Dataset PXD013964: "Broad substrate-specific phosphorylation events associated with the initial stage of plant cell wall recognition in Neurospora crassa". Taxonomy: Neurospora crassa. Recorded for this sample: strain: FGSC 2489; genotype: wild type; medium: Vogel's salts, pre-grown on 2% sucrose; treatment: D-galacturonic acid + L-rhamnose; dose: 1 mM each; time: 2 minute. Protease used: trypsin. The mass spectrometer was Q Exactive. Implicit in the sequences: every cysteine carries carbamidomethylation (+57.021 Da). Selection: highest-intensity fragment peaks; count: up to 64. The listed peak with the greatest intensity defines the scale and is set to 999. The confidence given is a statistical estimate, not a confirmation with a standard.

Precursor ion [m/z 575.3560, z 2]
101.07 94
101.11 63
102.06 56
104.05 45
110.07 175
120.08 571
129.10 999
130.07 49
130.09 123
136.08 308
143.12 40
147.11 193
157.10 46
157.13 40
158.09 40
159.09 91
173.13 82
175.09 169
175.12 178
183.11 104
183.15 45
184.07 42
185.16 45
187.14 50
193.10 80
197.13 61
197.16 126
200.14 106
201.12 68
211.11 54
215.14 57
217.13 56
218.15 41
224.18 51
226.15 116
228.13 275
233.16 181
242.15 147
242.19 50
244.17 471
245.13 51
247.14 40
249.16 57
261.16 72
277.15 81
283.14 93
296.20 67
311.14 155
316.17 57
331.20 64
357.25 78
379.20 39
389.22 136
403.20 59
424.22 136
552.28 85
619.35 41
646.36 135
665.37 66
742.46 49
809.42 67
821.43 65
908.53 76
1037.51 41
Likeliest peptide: KLYFIQLPK
Certainty: 99%
PTMs: none
Molecular formula: C58H92N12O12
Calculated monoisotopic mass: 1148.6958 Da
Precursor mass error: +1.5 ppm
Matched intensity: 47%
Bond coverage: 4 of 8
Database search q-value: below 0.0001
Protein: Cleavage and polyadenylation specificity factor subunit 5 (NCU09014, Q7S0R9)
Residues: 170-178
Order not shown by the fragments: K1-L2, Y3-Q6
Annotated peaks: 101.07 Q immonium; 101.11 a1; 120.08 F immonium; 129.10 y1-H2O; 130.09 y1-NH3; 136.08 Y immonium; 147.11 y1; 224.18 b2-H2O; 226.15 y2-H2O; 242.19 b2; 244.17 y2; 357.25 y3; 389.22 internal-FIQ; 424.22 internal-LYF; 908.53 y7